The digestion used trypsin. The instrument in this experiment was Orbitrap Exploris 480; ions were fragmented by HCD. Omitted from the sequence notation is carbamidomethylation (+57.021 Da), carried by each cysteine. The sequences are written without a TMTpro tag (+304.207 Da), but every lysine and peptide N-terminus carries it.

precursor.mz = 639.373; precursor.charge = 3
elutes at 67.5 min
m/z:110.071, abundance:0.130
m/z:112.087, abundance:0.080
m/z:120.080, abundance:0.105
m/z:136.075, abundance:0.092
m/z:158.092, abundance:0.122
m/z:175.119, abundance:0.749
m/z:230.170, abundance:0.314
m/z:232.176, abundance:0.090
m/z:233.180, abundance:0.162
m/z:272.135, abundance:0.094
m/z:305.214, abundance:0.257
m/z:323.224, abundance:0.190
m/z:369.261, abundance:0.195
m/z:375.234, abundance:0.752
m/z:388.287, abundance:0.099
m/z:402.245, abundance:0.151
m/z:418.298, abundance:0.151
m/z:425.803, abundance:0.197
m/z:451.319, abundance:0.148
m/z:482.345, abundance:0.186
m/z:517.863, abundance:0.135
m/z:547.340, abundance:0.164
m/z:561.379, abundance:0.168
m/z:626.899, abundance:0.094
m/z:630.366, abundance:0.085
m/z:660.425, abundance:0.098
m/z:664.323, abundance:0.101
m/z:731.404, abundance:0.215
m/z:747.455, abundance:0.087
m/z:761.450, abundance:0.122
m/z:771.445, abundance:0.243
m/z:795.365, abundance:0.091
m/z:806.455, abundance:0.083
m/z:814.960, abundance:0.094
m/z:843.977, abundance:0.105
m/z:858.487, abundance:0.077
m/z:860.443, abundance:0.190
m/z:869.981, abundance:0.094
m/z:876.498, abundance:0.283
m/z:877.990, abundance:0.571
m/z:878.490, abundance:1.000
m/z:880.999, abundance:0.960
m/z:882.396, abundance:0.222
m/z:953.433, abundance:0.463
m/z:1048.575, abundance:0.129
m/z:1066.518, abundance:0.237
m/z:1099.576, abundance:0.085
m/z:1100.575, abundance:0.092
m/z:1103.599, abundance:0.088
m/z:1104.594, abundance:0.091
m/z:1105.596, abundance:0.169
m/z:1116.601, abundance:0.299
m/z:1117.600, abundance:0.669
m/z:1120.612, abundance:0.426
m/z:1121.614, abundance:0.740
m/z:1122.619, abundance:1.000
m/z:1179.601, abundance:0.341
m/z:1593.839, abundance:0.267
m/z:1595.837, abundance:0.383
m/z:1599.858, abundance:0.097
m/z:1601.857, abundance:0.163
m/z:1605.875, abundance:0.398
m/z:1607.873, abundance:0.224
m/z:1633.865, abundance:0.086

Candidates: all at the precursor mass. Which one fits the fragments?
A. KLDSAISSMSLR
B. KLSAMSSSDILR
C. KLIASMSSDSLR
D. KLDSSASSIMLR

C; KLIASMSSDSLR. The b and y ions that match come to 8 for A, 6 for B, 16 for C and 6 for D.

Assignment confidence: confident
Explained peaks: 375.234 = y3+; 175.119 = y1+; 953.433 = y9+; 1179.601 = y11+; 305.214 = intact tag; 771.445 = b9++; 1066.518 = y10+; 882.396 = y8+; 425.803 = b2++; 369.261 = b1++; 482.345 = b3++; 561.379 = b5++; 517.863 = b4++; 158.092 = y1-NH3+; 664.323 = y6+; 814.960 = b10++; 626.899 = b6++; 795.365 = y7+; 806.455 = b10-NH3++; 112.087 = imm. R-NH3